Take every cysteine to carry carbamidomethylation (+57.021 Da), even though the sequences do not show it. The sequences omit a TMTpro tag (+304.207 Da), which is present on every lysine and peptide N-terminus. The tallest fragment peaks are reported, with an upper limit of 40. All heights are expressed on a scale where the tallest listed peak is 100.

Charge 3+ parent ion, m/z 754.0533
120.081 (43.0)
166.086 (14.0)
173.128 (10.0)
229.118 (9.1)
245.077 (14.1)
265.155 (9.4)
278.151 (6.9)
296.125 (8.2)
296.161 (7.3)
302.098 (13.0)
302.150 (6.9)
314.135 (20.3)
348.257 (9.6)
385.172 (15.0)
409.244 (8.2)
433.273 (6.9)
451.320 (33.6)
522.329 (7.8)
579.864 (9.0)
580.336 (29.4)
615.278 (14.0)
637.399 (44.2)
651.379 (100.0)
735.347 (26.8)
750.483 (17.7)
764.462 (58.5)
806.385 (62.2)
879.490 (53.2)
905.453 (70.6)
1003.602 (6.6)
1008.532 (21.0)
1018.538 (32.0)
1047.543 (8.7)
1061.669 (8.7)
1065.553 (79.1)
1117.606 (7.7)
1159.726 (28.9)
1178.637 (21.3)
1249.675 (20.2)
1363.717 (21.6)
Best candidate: AGFALDEGLANPTDAFTVF 99%
Modified residues: only the fixed ones; Monoisotopic mass: 2259.1384 Da; Precursor mass error: -0.1 ppm; Intensity explained: 58%; Neutral mass: 2259.138 Da; Termini: one end was not made by the enzyme; Order not fixed by the main ion series: A1-G2, P12-T17
Identified fragments:
120.081 (43.0) imm F
166.086 (14.0) y1
173.128 (10.0) unknown
229.118 (9.1) internal-LD
245.077 (14.1) internal-DE
265.155 (9.4) y2
278.151 (6.9) unknown
296.125 (8.2) internal-PTD-H2O
296.161 (7.3) unknown
302.098 (13.0) internal-DEG
302.150 (6.9) unknown
314.135 (20.3) internal-PTD
348.257 (9.6) a1
385.172 (15.0) internal-PTDA
409.244 (8.2) unknown
433.273 (6.9) b2
451.320 (33.6) unknown
522.329 (7.8) unknown
579.864 (9.0) unknown
580.336 (29.4) b3
615.278 (14.0) unknown
637.399 (44.2) unknown
651.379 (100.0) b4
735.347 (26.8) unknown
750.483 (17.7) unknown
764.462 (58.5) b5
806.385 (62.2) unknown
879.490 (53.2) b6
905.453 (70.6) unknown
1003.602 (6.6) unknown
1008.532 (21.0) b7
1018.538 (32.0) unknown
1047.543 (8.7) b8-H2O
1061.669 (8.7) unknown
1065.553 (79.1) b8
1117.606 (7.7) unknown
1159.726 (28.9) unknown
1178.637 (21.3) b9
1249.675 (20.2) b10
1363.717 (21.6) b11

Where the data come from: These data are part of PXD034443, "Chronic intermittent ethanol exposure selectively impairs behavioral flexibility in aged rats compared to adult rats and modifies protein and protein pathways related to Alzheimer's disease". Sample: Rattus norvegicus. Sample conditions: material: hippocampus; time: young adult (8 weeks old at start); tmt mix: ethanol gavage and water gavage rats; fraction: 24. The proteins were cleaved with trypsin. The instrument used was Q Exactive HF.